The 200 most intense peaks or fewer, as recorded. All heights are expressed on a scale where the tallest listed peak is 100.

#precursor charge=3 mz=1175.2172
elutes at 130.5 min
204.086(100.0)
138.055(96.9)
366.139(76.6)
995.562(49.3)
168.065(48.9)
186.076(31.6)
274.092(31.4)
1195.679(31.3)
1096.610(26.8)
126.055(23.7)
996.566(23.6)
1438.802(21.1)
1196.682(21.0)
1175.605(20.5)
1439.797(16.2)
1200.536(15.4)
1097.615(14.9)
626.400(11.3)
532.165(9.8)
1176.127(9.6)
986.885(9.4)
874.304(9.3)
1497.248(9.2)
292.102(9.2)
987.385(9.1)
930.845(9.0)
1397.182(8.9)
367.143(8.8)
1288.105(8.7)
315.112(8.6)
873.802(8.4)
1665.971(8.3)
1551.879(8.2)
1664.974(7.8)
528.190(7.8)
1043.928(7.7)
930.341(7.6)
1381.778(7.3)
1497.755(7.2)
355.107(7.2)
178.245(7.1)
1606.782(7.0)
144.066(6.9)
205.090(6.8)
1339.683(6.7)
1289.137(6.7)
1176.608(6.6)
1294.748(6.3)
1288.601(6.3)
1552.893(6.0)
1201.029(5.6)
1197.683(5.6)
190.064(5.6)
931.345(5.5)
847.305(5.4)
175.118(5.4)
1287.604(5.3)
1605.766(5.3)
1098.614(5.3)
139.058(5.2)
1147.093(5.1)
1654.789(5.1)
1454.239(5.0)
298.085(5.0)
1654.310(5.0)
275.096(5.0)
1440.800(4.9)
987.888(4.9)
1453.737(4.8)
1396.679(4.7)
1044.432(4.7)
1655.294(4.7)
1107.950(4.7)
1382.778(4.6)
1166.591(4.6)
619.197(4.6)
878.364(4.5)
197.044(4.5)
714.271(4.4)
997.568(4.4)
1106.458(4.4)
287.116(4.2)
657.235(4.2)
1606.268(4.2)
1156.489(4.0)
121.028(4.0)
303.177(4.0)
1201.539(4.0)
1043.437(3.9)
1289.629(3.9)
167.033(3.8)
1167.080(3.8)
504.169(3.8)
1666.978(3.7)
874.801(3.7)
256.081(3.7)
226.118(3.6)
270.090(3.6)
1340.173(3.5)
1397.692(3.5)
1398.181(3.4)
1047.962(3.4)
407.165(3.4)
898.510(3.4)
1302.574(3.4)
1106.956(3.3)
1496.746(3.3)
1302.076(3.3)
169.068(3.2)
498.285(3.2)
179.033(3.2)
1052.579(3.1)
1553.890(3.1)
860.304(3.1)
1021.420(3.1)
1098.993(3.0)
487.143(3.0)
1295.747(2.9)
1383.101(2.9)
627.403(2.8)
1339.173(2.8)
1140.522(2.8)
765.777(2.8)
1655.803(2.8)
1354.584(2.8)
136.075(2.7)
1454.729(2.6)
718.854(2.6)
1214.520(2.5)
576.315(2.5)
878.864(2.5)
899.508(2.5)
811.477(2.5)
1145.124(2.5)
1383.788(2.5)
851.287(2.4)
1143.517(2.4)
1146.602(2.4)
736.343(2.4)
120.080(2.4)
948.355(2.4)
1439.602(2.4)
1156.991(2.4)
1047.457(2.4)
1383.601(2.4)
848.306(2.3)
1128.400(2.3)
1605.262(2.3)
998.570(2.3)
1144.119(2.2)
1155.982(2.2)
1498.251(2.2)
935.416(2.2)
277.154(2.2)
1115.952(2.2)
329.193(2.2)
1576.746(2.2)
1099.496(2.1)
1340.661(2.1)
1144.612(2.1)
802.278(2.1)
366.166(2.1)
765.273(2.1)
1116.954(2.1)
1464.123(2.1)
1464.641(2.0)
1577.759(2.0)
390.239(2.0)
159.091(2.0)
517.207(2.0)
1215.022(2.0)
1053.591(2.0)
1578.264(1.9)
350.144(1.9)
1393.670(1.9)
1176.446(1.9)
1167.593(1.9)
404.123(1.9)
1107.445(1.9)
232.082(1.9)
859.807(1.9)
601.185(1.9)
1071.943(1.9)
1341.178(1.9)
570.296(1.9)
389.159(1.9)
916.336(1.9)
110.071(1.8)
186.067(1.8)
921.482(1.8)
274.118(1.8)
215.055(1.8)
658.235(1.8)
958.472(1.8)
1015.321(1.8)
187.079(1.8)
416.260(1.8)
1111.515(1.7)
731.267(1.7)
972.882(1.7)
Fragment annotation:
m/z 175.118: y1 +R
m/z 303.177: y3 +GA
m/z 416.260: y4 +L
m/z 626.400: y6 +PL
m/z 811.477: y8 +GQ
m/z 898.510: y9 +S
m/z 995.562: y10 +P
m/z 498.285: y10++
m/z 1096.610: y11 +T
m/z 1195.679: y12 +V
m/z 1294.748: y13 +V
m/z 1381.778: y14 +S
m/z 1438.802: y15 +G
m/z 1551.879: y16 +L
m/z 1664.974: y17 +L
m/z 1144.119: y22++
m/z 1339.173: y25++ +TC(+57.02)E
m/z 1396.679: y26++ +D
m/z 1496.746: y28++ +SL
m/z 1605.262: y30++ +GC(+57.02)
m/z 315.112: b2 +(+57.02)-C(+57.02)P
m/z 532.165: b4 +GC(+57.02)
m/z 619.197: b5 +S
m/z 847.305: b7 +LD
m/z 948.355: b8 +T
m/z 873.802: b14++
m/z 930.341: b15++ +I
m/z 986.885: b16++ +L
m/z 1043.437: b17++ +L
m/z 1071.943: b18++ +G
m/z 1214.520: b21++ +SVV
m/z 601.185: b5-H2O
m/z 714.271: b6-H2O
m/z 1106.458: b19-H2O++
m/z 1155.982: b20-H2O++
m/z 190.064: a1
m/z 287.116: a2
m/z 504.169: a4
m/z 350.144: internal PDH
m/z 576.315: internal PDHIL
m/z 110.071: imm. H
m/z 627.403: y6 isotope
m/z 848.306: b7 isotope
m/z 874.304: b14++ isotope
m/z 874.801: b14++ 2nd isotope
m/z 899.508: y9 isotope
m/z 930.845: b15++ isotope
m/z 931.345: b15++ 2nd isotope
m/z 987.385: b16++ isotope
m/z 987.888: b16++ 2nd isotope
m/z 996.566: y10 isotope
m/z 997.568: y10 2nd isotope
m/z 998.570: y10 3rd isotope
m/z 1097.615: y11 isotope
m/z 1098.614: y11 2nd isotope
m/z 1106.956: b19-H2O++ isotope
m/z 1144.612: y22++ isotope
m/z 1156.489: b20-H2O++ isotope
m/z 1156.991: b20-H2O++ 2nd isotope
m/z 1196.682: y12 isotope
m/z 1197.683: y12 2nd isotope
m/z 1215.022: b21++ isotope
m/z 1295.747: y13 isotope
m/z 1339.683: y25++ isotope
m/z 1340.173: y25++ 2nd isotope
m/z 1382.778: y14 isotope
m/z 1383.788: y14 2nd isotope
m/z 1397.182: y26++ isotope
m/z 1397.692: y26++ 2nd isotope
m/z 1439.797: y15 isotope
m/z 1440.800: y15 2nd isotope
m/z 1497.248: y28++ isotope
m/z 1497.755: y28++ 2nd isotope
m/z 1498.251: y28++ 3rd isotope
m/z 1552.893: y16 isotope
m/z 1553.890: y16 2nd isotope
m/z 1605.766: y30++ isotope
m/z 1606.268: y30++ 2nd isotope
m/z 1606.782: y30++ 3rd isotope
m/z 1665.971: y17 isotope
m/z 1666.978: y17 2nd isotope
Possible peptides:
#1 (+57.02)-C(+57.02)PGC(+57.02)SLDTC(+57.02)EC(+57.02)PDHILLGSVVTPSGQPLLGAR (prob. 0.60)
Precursor neutral mass: 3522.630 Da

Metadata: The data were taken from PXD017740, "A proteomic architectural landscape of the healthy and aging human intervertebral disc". The sample originates from Homo sapiens. The sample: material: intervertebral disc; extract: 4M guanidine hydrochloride extract, tryptic peptides; fraction: high pH reversed-phase fraction 2. Cleaved with trypsin. Spectra were recorded on Orbitrap Fusion Lumos using HCD fragmentation.